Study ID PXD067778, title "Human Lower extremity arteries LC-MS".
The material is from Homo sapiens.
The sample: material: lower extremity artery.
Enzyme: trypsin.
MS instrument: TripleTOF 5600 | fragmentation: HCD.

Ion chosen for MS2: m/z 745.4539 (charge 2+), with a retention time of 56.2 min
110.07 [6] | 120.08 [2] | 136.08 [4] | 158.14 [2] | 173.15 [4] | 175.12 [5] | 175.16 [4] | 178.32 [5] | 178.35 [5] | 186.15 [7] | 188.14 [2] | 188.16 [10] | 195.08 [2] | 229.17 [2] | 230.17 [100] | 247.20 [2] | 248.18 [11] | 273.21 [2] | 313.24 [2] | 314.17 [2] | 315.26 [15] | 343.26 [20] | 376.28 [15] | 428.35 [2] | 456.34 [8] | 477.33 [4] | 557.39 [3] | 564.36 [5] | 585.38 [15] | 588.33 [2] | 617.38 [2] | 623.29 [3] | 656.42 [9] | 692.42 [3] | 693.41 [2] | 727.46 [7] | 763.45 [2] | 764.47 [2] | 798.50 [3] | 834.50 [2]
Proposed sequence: (tmt)-LLEAAAQSTK(tmt)
Confidence in the match: almost certain
Monoisotopic mass: 1488.8917 Da; Error: +1.0 ppm; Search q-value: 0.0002; Source protein: Plectin (PLEC, Q15149); Species: Homo sapiens; Stretches of unproven order: none
Assigned peaks:
230.17,cleaved tag
343.26,b1
585.38,b3
315.26,a1
376.28,y1
656.42,b4
456.34,b2
727.46,b5
564.36,y3
477.33,y2
557.39,a3
798.50,b6
692.42,y4
428.35,a2
763.45,y5
834.50,y6
314.17,LEA internal